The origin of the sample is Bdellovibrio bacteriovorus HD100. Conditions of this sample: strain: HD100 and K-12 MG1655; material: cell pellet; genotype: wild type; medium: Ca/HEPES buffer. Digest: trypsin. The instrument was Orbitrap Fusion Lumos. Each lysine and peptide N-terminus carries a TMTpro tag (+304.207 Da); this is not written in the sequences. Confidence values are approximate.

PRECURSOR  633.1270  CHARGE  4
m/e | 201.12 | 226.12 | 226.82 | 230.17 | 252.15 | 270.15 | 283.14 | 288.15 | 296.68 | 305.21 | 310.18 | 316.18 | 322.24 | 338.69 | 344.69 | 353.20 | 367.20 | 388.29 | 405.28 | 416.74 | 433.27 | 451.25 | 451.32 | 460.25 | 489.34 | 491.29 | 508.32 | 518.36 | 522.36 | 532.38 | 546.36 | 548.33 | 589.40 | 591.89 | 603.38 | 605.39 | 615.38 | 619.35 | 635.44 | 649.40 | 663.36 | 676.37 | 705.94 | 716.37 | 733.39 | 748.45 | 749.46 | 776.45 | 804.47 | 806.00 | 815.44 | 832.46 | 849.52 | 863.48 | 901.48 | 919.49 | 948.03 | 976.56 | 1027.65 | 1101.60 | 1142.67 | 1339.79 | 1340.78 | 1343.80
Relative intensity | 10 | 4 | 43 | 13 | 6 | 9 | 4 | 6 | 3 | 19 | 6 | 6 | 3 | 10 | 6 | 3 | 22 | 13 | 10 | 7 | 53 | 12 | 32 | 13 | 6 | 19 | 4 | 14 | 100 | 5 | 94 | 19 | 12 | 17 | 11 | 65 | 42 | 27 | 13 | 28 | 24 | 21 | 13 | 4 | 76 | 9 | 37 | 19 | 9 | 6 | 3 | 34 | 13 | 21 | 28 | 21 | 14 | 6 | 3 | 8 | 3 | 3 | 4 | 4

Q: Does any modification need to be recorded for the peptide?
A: Modifications to report: none.

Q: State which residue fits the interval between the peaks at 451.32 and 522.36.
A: The residue matching the gap of 71.04 is alanine (A), residue mass 71.04.

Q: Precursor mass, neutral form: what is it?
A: 2528.479 Da, i.e. (m/z − 1.00728) × 4.

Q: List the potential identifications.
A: WQGGVSLSLDKDIAK
Chance of being right: 99%
Next best: none close

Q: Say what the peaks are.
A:
- 201.12: int(SL)
- 270.15: int(SLS-H2O)
- 288.15: int(SLS)
- 305.21: tag ion
- 433.27: y6(3+)
- 451.32: y1
- 491.29: b1
- 522.36: y2
- 548.33: int(DK)
- 591.89: y5(2+)
- 619.35: b2
- 635.44: y3
- 649.40: y6(2+)
- 663.36: int(DKD)
- 676.37: b3
- 705.94: y7(2+)
- 716.37: b4-NH3
- 733.39: b4
- 748.45: int(SLDK)
- 749.46: y8(2+)
- 776.45: int(LDKD)
- 804.47: a5
- 806.00: y9(2+)
- 815.44: b5-NH3
- 832.46: b5
- 849.52: y10(2+)
- 901.48: b6-H2O
- 919.49: b6
- 948.03: b12(2+)
- 1101.60: b8-H2O

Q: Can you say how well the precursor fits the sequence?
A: Computed m/z 633.1269, giving +0.2 ppm error.

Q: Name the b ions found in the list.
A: b1, b2, b3, b4, b5, b6 and b12.

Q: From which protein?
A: Uncharacterized protein (Bd2005, Q6MLK3), residues 214 to 228.

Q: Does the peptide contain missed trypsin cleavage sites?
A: 1 missed, following K11.